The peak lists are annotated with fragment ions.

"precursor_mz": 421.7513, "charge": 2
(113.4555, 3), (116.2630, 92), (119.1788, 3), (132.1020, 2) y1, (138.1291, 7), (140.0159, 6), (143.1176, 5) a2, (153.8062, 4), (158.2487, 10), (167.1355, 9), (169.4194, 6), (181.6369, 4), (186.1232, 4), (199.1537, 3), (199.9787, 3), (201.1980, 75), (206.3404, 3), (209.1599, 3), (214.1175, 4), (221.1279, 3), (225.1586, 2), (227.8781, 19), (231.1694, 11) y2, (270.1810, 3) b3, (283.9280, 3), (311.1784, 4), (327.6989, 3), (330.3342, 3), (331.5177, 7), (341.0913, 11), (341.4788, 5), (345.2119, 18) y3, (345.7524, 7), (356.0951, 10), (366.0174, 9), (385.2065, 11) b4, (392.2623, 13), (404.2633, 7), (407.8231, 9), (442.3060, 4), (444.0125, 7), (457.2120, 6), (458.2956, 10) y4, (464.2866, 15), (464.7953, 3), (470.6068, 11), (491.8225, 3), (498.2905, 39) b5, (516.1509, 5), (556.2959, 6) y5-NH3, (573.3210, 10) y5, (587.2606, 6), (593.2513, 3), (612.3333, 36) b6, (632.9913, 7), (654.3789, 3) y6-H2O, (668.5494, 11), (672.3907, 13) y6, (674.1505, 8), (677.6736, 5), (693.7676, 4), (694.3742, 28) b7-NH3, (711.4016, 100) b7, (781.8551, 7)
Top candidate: GLVDLNVL
Confidence: 99%
Mods: none
Calculated monoisotopic mass: 841.4909 Da
Backbone bonds with an ion: 6 of 7
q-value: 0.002
From protein: 27 kDa glycoprotein (Q8T113)
Measured neutral mass: 841.488 Da

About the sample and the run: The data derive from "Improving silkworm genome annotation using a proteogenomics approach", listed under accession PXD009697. The sample was prepared from Bombyx mori. Proteins were digested with trypsin. MS/MS acquired on LTQ Orbitrap.